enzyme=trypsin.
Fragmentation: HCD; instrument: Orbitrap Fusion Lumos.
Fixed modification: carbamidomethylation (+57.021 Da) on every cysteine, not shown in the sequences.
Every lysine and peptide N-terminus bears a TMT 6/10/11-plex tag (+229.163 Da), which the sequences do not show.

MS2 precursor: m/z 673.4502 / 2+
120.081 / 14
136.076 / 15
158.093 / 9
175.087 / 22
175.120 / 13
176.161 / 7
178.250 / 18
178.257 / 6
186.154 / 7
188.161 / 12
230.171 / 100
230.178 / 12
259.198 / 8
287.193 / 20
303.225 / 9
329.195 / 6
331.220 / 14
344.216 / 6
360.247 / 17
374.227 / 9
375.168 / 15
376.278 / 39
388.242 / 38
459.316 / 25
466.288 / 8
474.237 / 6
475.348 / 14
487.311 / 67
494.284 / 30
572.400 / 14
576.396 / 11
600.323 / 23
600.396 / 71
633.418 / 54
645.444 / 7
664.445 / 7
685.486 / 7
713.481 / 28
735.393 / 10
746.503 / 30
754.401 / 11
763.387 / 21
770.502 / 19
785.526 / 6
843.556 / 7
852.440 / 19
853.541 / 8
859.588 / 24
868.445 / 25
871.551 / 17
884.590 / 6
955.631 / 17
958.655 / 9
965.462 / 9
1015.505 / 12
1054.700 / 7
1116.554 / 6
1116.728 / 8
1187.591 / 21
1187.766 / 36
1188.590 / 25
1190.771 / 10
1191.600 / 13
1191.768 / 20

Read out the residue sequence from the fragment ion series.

The neutral mass is 1344.886 Da for the 2+ precursor at m/z 673.4502.

y series, reading in from the C-terminus, initial value water plus a proton (19.018):
y1 376.278: +357.260 = K(+229.16)
y2 475.348: +99.070 = V
y3 576.396: +101.048 = T
y4 633.418: +57.022 = G
y5 746.503: +113.085 = L/I
y6 859.588: +113.085 = L/I
y7 958.655: +99.067 = V
Gap from the last y ion to MH+: 387.24 = maybe A + S, or G + T, after taking off the terminal +229.16; order not shown

b series, N-terminal residue first, counted from a proton (1.007):
b1 287.193: +286.186 = G with the terminal +229.16
b2 388.242: +101.049 = T
b3 487.311: +99.069 = V
b4 600.396: +113.085 = L/I
b5 713.481: +113.085 = L/I
b6 770.502: +57.021 = G
b7 871.551: +101.049 = T
What is left from the last b ion to MH+ less water: 456.33 = maybe K(+229.16) + V; order not shown

Match = GTVLIGTVK, mass (calc.) = 1344.875 Da. The ladders do not distinguish L from I.

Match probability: 99%
Interpreted peaks: 376.278 [y1+] | 475.348 [y2+] | 576.396 [y3+] | 633.418 [y4+] | 746.503 [y5+] | 859.588 [y6+] | 958.655 [y7+] | 287.193 [b1+] | 388.242 [b2+] | 487.311 [b3+] | 600.396 [b4+] | 713.481 [b5+] | 770.502 [b6+] | 871.551 [b7+] | 853.541 [b7-H2O+] | 259.198 [a1+] | 360.247 [a2+] | 459.316 [a3+] | 572.400 [a4+] | 685.486 [a5+] | 843.556 [a7+] | 664.445 [precursor-H2O++] | 230.171 [cleaved tag]